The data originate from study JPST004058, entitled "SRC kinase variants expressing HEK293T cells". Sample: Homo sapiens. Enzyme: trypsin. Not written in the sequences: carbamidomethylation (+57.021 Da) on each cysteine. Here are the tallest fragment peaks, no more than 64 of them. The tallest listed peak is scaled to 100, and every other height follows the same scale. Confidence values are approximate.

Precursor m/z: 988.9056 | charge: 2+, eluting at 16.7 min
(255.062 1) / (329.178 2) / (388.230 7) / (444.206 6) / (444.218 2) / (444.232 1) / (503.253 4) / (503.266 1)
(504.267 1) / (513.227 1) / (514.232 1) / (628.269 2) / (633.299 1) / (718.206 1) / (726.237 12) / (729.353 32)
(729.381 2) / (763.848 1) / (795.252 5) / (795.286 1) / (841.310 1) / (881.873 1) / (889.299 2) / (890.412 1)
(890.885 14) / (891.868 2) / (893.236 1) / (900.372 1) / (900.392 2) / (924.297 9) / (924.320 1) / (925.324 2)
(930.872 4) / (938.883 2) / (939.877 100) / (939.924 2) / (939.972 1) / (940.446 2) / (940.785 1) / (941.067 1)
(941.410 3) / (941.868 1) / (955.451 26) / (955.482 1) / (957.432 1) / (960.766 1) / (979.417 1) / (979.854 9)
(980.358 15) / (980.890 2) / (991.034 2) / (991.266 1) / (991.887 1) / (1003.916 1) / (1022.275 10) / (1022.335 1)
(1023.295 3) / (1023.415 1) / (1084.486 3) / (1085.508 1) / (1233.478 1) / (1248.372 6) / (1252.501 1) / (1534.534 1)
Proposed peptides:
1) KAEWEVDPDY[+79.9663]CEEVK (0.60)
Neutral mass: 1975.797 Da
Peak assignments: 504.27 (y4), 1022.34 (y7), 329.18 (b3), 955.45 (b8), 889.30 (y6-H2O), 939.92 (precursor-H3PO4²⁺)